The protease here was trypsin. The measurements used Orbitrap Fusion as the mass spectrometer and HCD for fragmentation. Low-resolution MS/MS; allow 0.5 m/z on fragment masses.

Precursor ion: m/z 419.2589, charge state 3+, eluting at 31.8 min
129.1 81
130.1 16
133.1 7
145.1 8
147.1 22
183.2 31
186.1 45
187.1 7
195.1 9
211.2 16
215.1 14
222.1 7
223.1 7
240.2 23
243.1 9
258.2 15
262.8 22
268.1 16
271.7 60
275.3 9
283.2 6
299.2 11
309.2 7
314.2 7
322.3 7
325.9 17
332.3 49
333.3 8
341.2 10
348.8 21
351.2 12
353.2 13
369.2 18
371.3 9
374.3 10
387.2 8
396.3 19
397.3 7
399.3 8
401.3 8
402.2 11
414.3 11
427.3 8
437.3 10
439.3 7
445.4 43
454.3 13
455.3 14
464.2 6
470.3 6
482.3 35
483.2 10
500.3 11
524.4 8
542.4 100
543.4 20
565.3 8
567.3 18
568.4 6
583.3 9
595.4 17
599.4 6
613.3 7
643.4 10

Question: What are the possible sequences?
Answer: EKELLTPLGKK
Chance of being right: 0.99

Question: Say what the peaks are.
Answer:
147.1 y1
275.3 y2
332.3 y3
445.4 y4
542.4 y5
271.7 y5++
643.4 y6
322.3 y6++
258.2 b2
387.2 b3
500.3 b4
613.3 b5
129.1 y1-H2O
314.2 y3-H2O
240.2 b2-H2O
369.2 b3-H2O
595.4 b5-H2O
482.3 b4-H2O or b9-H2O++
543.4 y5 M+1

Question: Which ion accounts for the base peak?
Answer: Peak at m/z 542.4, assigned y5: the last 5 residues (PLGKK), charge 1+.

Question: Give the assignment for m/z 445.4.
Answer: You are looking at y4 at m/z 445.4, which corresponds to the last 4 residues (LGKK), charge 1+.

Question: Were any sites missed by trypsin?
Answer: After K2 and K10; 2 in total.

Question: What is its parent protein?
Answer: DUF883 domain-containing protein (N4G62_00810, A0ABU5LLD1, Sphingomonas sanguinis), residues 85 to 95.